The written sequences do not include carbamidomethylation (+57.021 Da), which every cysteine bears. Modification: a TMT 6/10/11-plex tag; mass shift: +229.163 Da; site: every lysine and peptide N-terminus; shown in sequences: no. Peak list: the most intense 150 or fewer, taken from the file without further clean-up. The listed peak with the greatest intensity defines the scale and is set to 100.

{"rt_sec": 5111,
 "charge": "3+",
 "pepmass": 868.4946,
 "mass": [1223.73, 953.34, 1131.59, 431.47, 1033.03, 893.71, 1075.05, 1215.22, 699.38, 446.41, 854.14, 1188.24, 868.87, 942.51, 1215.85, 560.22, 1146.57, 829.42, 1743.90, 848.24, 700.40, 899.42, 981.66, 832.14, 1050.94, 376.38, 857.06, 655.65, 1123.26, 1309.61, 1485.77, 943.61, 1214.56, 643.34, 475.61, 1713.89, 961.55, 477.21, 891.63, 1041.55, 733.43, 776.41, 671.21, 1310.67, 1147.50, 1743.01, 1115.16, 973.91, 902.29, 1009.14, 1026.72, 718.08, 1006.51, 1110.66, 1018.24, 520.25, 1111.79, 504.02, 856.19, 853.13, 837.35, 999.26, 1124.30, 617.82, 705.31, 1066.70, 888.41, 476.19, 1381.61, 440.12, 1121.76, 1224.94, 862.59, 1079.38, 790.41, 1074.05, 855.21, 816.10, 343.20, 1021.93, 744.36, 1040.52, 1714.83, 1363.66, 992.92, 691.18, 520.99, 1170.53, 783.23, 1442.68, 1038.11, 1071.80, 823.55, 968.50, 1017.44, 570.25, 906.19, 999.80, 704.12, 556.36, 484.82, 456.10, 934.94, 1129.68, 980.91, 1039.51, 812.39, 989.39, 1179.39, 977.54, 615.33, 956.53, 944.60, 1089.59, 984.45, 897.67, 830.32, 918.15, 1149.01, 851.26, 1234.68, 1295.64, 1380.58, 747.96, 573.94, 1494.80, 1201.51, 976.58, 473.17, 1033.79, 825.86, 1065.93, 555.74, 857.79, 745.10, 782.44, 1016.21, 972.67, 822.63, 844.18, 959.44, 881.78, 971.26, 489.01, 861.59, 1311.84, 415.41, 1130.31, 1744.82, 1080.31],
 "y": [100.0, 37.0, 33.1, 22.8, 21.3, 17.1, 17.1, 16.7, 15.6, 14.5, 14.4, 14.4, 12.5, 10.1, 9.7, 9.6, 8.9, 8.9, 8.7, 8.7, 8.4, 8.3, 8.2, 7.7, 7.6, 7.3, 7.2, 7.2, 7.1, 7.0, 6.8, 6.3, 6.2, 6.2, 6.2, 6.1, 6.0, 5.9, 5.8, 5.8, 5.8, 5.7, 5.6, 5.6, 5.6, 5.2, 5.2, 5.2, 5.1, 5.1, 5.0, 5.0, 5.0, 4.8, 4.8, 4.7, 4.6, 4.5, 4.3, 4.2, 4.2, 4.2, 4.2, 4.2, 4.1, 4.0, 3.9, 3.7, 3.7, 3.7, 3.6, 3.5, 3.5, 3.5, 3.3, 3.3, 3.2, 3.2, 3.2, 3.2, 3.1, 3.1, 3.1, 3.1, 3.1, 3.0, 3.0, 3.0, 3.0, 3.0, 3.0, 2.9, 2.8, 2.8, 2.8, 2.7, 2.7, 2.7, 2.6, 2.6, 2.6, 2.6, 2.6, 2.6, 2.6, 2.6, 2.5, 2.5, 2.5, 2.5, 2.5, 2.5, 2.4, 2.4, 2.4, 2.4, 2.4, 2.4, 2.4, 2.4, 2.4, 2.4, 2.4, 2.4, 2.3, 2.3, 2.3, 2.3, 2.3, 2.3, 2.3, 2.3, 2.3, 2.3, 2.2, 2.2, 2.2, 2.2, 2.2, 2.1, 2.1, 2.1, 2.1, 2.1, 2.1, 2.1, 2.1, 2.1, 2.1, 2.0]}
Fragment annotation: 861.59 (y6), 976.58 (y7), 1089.59 (y8), 1146.57 (y9), 1309.61 (y10), 854.14 (y15^2+), 953.34 (y17^2+), 1075.05 (y19^2+), 1131.59 (y20^2+), 343.20 (b1), 570.25 (b3), 699.38 (b4), 968.50 (b7), 1039.51 (b8), 1110.66 (b9), 1223.73 (b10), 1743.01 (b15), 1215.22 (b20^2+), 431.47 (y6^2+ or y10-H2O^3+), 700.40 (b4 M+1), 1147.50 (y9 M+1), 1310.67 (y10 M+1)
Candidates, best first:
1) IINEPTAAALAYGLDKGTGNR (prob. 99%)
Chemical formula: C109[13C]8H193N29[15N]2O35 | Mass error: +5.2 ppm | Share of listed intensity explained: 36% | Protein: Chaperone protein DnaK (dnaK, P0A6Z0) | Precursor neutral mass: 2602.462 Da | Order taken from the database: P5-T6, K16-N20

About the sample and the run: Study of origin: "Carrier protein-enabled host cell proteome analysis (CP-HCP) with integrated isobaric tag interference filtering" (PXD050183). Species: Escherichia coli. The digesting enzyme was trypsin. Instrument used: Orbitrap Fusion. Fragmentation used: CID. Low-resolution MS/MS; allow 0.5 m/z on fragment masses.